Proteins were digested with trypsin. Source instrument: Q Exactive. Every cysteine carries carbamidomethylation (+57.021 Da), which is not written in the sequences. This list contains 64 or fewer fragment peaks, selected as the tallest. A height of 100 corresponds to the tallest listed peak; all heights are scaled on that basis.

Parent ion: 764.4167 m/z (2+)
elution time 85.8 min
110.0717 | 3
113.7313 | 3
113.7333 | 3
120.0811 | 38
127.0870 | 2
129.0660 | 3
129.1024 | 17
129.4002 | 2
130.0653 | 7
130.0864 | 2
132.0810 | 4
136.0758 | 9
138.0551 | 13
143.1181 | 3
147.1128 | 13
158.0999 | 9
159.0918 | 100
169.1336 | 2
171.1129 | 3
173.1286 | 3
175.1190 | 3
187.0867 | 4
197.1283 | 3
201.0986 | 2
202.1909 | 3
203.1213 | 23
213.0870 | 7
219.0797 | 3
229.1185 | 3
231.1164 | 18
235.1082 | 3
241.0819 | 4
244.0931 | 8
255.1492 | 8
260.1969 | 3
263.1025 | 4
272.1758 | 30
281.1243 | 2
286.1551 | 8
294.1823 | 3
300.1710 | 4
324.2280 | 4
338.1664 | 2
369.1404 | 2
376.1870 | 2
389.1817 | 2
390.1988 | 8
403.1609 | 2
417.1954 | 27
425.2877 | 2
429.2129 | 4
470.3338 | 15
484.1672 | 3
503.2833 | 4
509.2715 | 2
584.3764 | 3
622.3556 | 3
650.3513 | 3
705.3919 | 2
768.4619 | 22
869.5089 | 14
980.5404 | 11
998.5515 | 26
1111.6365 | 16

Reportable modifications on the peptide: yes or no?
None.

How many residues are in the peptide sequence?
The peptide has 13 residues.

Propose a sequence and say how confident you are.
{"MVWIETPSNPLLK": "99%"}

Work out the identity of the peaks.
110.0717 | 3 [none]
113.7313 | 3 [none]
113.7333 | 3 [none]
120.0811 | 38 [none]
127.0870 | 2 [none]
129.0660 | 3 [none]
129.1024 | 17 [y1-H2O]
129.4002 | 2 [none]
130.0653 | 7 [none]
130.0864 | 2 [y1-NH3]
132.0810 | 4 [none]
136.0758 | 9 [none]
138.0551 | 13 [none]
143.1181 | 3 [none]
147.1128 | 13 [y1]
158.0999 | 9 [none]
159.0918 | 100 [Imm-W]
169.1336 | 2 [none]
171.1129 | 3 [none]
173.1286 | 3 [none]
175.1190 | 3 [none]
187.0867 | 4 [none]
197.1283 | 3 [none]
201.0986 | 2 [none]
202.1909 | 3 [none]
203.1213 | 23 [a2]
213.0870 | 7 [none]
219.0797 | 3 [none]
229.1185 | 3 [none]
231.1164 | 18 [b2]
235.1082 | 3 [none]
241.0819 | 4 [none]
244.0931 | 8 [none]
255.1492 | 8 [none]
260.1969 | 3 [y2]
263.1025 | 4 [none]
272.1758 | 30 [internal WI-CO]
281.1243 | 2 [none]
286.1551 | 8 [internal VW]
294.1823 | 3 [none]
300.1710 | 4 [internal WI]
324.2280 | 4 [internal PLL]
338.1664 | 2 [none]
369.1404 | 2 [none]
376.1870 | 2 [none]
389.1817 | 2 [none]
390.1988 | 8 [none]
403.1609 | 2 [none]
417.1954 | 27 [b3]
425.2877 | 2 [none]
429.2129 | 4 [internal WIE]
470.3338 | 15 [y4]
484.1672 | 3 [none]
503.2833 | 4 [none]
509.2715 | 2 [internal PSNPL]
584.3764 | 3 [y5]
622.3556 | 3 [internal PSNPLL]
650.3513 | 3 [none]
705.3919 | 2 [none]
768.4619 | 22 [y7]
869.5089 | 14 [y8]
980.5404 | 11 [y9-H2O]
998.5515 | 26 [y9]
1111.6365 | 16 [y10]

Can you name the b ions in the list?
b2 and b3.

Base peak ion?
m/z: 159.0918 | Ion: Imm-W | Description: the immonium ion of tryptophan